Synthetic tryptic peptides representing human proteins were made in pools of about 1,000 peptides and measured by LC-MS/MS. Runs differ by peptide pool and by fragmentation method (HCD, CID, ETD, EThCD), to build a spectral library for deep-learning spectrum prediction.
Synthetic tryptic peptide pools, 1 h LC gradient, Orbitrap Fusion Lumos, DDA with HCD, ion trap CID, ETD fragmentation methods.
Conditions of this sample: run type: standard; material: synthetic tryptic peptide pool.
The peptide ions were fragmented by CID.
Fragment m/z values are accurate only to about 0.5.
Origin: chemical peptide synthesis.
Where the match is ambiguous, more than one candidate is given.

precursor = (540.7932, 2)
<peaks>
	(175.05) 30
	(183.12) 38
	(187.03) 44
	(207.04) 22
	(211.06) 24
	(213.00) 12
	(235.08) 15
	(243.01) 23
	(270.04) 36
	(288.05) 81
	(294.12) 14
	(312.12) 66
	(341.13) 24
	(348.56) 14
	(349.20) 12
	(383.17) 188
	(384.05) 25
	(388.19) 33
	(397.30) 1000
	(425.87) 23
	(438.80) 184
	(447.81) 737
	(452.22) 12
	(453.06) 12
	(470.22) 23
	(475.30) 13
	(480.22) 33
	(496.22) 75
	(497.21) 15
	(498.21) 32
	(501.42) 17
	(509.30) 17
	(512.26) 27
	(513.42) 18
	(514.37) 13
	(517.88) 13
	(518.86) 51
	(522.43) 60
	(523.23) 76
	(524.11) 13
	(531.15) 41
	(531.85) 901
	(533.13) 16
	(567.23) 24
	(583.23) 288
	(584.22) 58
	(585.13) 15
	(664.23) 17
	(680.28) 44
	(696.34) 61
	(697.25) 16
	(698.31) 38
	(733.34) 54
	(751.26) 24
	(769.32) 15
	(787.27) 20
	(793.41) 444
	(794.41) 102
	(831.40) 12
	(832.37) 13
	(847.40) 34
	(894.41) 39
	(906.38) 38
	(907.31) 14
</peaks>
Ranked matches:
- GETPISIAHR - confident, 99%
Modified residues: none
Theoretical neutral mass: 1079.5724 Da
Matched intensity: 85%
Bond coverage: 9 of 9
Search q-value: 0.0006
Observed mass: 1079.572 Da
Order taken from the database: none
Assignments: 175.05 (y1), 187.03 (b2), 270.04 (b3-H2O), 288.05 (b3), 312.12 (y2), 383.17 (y3), 384.05 (y3 iso1), 397.30 (y7²⁺), 438.80 (y8-H2O²⁺), 447.81 (y8²⁺), 470.22 (a5), 480.22 (b5-H2O), 496.22 (y4), 497.21 (y4 iso1), 498.21 (b5), 512.26 (y9²⁺), 531.85 (precursor-H2O²⁺), 567.23 (b6-H2O), 583.23 (y5), 584.22 (y5 iso1), 680.28 (b7-H2O), 696.34 (y6), 697.25 (y6 iso1), 698.31 (b7), 751.26 (b8-H2O), 793.41 (y7), 794.41 (y7 iso1), 894.41 (y8), 906.38 (b9), 907.31 (b9 iso1)